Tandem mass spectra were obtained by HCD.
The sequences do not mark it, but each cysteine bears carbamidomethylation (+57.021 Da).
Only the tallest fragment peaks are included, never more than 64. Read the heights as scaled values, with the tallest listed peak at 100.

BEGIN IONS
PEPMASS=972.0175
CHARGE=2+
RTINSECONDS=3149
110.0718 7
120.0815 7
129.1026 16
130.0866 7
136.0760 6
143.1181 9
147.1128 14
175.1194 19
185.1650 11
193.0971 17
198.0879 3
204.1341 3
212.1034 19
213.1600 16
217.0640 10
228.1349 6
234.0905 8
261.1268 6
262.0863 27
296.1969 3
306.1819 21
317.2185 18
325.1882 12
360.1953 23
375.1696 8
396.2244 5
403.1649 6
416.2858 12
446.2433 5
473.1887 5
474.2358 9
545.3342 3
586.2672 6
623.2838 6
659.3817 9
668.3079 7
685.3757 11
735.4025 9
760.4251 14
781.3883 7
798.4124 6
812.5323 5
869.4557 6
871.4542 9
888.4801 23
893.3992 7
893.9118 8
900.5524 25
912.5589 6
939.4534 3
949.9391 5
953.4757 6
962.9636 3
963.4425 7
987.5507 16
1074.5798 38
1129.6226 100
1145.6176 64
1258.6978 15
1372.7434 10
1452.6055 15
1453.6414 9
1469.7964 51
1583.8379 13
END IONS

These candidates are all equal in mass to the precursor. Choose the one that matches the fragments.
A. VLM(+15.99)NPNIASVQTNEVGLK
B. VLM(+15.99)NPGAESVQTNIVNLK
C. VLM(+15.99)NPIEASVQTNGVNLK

It's A: VLM(+15.99)NPNIASVQTNEVGLK. Matched b and y ions by option: 19 for A, 8 for B and 8 for C.

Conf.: 99%
Matched peaks: 129.1026 -> y1-H2O, 130.0866 -> y1-NH3, 147.1128 -> y1, 185.1650 -> a2, 212.1034 -> internal-NP, 213.1600 -> b2, 228.1349 -> internal-NI, 234.0905 -> internal-M(+15.99)N-CO, 261.1268 -> internal-LM(+15.99), 262.0863 -> internal-M(+15.99)N, 296.1969 -> b3-CH4SO, 317.2185 -> y3, 325.1882 -> internal-PNI, 360.1953 -> b3, 375.1696 -> internal-LM(+15.99)N, 396.2244 -> internal-PNIA, 416.2858 -> y4, 446.2433 -> a4, 474.2358 -> b4, 545.3342 -> y5, 668.3079 -> b6-NH3, 735.4025 -> y14 2+, 760.4251 -> y7, 781.3883 -> b7-NH3, 798.4124 -> b7, 869.4557 -> b8, 871.4542 -> y8-NH3, 888.4801 -> y8, 939.4534 -> b9-NH3, 987.5507 -> y9, 1074.5798 -> y10, 1145.6176 -> y11, 1258.6978 -> y12, 1372.7434 -> y13, 1469.7964 -> y14, 1583.8379 -> y15